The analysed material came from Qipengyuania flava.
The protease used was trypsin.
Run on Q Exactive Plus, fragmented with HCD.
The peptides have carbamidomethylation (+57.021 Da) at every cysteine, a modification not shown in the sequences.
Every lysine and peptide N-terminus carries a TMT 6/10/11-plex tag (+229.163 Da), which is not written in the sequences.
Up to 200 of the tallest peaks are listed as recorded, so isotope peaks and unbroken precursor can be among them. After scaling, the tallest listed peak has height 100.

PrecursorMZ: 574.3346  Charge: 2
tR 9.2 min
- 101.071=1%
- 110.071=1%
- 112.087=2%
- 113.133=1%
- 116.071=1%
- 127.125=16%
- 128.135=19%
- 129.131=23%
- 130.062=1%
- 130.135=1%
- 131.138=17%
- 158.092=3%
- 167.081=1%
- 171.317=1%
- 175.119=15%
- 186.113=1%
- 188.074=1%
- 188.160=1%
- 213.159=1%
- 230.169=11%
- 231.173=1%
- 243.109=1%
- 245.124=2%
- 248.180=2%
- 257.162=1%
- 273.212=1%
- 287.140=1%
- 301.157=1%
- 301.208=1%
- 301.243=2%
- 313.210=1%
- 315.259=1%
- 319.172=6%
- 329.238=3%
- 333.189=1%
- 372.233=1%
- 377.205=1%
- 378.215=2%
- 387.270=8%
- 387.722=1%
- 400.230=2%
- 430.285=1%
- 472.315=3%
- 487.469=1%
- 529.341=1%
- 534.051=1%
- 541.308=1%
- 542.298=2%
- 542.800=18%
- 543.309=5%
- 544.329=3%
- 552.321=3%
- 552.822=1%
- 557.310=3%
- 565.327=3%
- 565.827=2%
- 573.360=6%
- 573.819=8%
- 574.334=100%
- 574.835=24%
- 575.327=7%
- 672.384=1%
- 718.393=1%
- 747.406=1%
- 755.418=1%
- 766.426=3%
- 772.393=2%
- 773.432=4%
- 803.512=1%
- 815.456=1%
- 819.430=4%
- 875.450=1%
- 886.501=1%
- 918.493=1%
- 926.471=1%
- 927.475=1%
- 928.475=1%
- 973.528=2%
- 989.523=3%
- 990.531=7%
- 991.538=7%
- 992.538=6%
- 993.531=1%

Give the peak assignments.
mz,ion
175.12,y1
819.43,y7
329.24,b1
430.29,b2
544.33,b3
672.38,b4
773.43,b5
158.09,y1-NH3
245.12,y2-NH3
755.42,b5-H2O
301.24,a1
565.33,p-H2O(2+)
574.33,p(2+)
101.07,immonium Q
112.09,immonium R-NH3
230.17,tag ion
127.13,reporter ion
128.14,reporter ion
129.13,reporter ion
130.14,reporter ion
131.14,reporter ion
231.17,tag ion+i
565.83,p-H2O(2+)+i
574.84,p(2+)+i

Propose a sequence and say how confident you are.
1. VTNQTISR [confident]

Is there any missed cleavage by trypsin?
There are none.

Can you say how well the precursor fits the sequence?
The computed m/z is 574.3353; the error is therefore -1.2 ppm.

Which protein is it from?
UDP-glucose 4-epimerase (galE, A0A3T1CFY1), residues 276 to 283.